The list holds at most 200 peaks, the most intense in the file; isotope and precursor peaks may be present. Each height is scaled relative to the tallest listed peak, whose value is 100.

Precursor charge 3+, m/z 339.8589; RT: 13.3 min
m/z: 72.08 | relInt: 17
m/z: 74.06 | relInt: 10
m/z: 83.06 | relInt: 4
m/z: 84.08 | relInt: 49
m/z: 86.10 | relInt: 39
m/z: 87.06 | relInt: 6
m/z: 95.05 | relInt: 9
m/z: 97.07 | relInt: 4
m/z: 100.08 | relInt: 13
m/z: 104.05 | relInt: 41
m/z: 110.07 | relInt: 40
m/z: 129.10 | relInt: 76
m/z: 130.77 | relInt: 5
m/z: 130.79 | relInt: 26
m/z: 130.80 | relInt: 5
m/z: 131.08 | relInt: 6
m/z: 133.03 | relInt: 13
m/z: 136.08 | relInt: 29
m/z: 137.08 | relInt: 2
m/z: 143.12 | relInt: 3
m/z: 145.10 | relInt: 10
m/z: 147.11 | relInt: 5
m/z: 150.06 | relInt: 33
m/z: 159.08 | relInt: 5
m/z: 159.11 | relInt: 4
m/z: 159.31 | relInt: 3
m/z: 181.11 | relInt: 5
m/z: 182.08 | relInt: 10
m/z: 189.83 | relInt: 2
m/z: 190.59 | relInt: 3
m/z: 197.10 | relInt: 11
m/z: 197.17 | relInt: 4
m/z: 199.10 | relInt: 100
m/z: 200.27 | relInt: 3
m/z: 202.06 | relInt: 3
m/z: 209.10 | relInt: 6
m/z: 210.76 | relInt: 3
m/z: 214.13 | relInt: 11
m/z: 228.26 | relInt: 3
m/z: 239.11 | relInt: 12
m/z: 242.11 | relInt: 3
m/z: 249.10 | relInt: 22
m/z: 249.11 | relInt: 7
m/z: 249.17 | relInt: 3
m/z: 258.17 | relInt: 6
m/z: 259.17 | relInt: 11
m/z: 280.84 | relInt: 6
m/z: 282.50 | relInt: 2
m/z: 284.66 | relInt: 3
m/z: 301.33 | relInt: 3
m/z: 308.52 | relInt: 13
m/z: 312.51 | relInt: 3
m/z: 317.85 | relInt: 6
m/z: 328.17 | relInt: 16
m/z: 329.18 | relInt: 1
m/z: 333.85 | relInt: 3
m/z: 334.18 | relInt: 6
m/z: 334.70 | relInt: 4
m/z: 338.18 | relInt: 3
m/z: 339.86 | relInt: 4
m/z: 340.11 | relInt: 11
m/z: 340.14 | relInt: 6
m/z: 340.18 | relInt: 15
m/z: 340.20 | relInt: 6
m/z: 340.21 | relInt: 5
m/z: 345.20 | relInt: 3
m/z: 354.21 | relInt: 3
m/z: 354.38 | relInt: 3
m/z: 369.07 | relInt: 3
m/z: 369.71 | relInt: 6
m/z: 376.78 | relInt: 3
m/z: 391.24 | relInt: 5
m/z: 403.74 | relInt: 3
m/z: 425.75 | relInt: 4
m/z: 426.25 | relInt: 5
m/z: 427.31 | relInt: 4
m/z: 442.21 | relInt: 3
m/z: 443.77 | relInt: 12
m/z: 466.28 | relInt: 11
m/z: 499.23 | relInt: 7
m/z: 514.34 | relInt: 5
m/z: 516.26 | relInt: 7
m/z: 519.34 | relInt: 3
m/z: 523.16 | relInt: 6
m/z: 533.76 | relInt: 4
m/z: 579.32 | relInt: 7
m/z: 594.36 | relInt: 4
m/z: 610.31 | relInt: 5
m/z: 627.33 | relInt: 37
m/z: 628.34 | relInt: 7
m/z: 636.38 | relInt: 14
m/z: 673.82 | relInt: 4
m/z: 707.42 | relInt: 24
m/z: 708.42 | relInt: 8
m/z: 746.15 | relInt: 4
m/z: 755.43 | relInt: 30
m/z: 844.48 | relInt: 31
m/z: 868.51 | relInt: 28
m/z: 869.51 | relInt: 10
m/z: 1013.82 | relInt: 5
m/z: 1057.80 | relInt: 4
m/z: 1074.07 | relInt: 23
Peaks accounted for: 150.06 y1 +M, 391.24 y3 +KL, 519.34 y4 +K, 214.13 b2 +GR, 328.17 b3 +N, 442.21 b4 +N, 499.23 b5 +G, 627.33 b6 +K, 755.43 b7 +K, 868.51 b8 +L, 197.10 b2-NH3, 610.31 b6-NH3, 369.71 b7-NH3^2+, 425.75 b8-H2O^2+, 426.25 b8-NH3^2+, 333.85 precursor-H2O^3+, 334.18 precursor-NH3^3+, 339.86 precursor^3+, 427.31 int GKKL, 84.08 Imm-K-NH3, 86.10 Imm-L/I, 87.06 Imm-N, 104.05 Imm-M, 329.18 b3 isotope, 628.34 b6 isotope, 869.51 b8 isotope
Assignment: GRNNGKKLM, near certain, 99%
Modifications: none
Molecular formula: C41H76N16O12S
Monoisotopic mass: 1016.5549 Da
Backbone bonds with an ion: 7 of 8

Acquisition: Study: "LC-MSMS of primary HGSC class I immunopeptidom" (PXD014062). The biological source of the sample is Homo sapiens. The sample: material: ovarian tumor tissue; clinical group: high-grade serous ovarian carcinoma; extract: MHC class I immunoprecipitated peptides (W6/32). The peptides were analyzed without enzymatic digestion. Source instrument: Q Exactive HF.